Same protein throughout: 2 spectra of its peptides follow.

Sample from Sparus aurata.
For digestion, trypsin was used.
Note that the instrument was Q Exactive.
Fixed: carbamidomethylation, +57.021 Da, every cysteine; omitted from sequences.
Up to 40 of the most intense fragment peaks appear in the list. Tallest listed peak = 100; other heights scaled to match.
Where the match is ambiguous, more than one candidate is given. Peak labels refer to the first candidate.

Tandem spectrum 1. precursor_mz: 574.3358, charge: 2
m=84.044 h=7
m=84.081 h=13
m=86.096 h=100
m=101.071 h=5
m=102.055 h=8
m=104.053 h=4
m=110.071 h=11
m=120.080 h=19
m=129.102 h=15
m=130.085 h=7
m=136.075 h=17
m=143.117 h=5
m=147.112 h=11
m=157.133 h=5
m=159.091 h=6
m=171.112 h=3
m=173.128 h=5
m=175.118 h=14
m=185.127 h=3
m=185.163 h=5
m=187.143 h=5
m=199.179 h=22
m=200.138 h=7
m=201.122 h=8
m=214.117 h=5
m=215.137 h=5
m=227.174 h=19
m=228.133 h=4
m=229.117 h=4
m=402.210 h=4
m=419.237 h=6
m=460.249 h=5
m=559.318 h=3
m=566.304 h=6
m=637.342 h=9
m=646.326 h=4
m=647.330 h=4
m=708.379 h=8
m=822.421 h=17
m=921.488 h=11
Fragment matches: imm L/I 86.096 | imm F 120.080 | y1 175.118 | a2 199.179 | internal VN 214.117 | b2 227.174 | y3-NH3 402.210 | y3 419.237 | y4 566.304 | y5 637.342 | y6 708.379 | y7 822.421 | y8 921.488
Assignment: LLVNAAFPFR
P(correct): 0.99

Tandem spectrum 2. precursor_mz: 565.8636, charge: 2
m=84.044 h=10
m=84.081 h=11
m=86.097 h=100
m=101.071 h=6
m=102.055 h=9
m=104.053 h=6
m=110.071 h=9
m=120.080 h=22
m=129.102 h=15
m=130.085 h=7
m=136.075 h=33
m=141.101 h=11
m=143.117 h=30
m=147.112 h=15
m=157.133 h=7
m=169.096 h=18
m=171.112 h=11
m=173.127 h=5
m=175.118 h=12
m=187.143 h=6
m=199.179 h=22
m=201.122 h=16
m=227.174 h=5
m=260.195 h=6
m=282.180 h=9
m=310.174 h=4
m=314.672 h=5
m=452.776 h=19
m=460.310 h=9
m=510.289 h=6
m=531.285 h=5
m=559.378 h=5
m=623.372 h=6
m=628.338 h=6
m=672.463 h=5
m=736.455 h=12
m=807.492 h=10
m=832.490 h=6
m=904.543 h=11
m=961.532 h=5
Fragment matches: imm K-NH3 84.081 | imm L/I 86.097 | y1-H2O 129.102 | y1-NH3 130.085 | imm Y 136.075 | internal PA-CO 141.101 | y1 147.112 | internal PA 169.096 | internal LS-CO 173.127 | a2 199.179 | internal LS 201.122 | b2 227.174 | internal IPA 282.180 | y2 310.174 | y8^2 452.776 | y4 510.289 | y5 623.372 | y6 736.455 | y7 807.492 | y8 904.543
Assignment: LIPAILSLYK
P(correct): 0.99
Probable co-eluting peptide: GLECLVSILK, charge 2, m/z 566.33; its peaks: b2 171.112 | y2 260.195 | y4 460.310 | y5 559.378 | y6 672.463 | y7 832.490 | y8 961.532

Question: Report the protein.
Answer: Maestro heat-like repeat family member 1 (mroh1, A0A671WT89).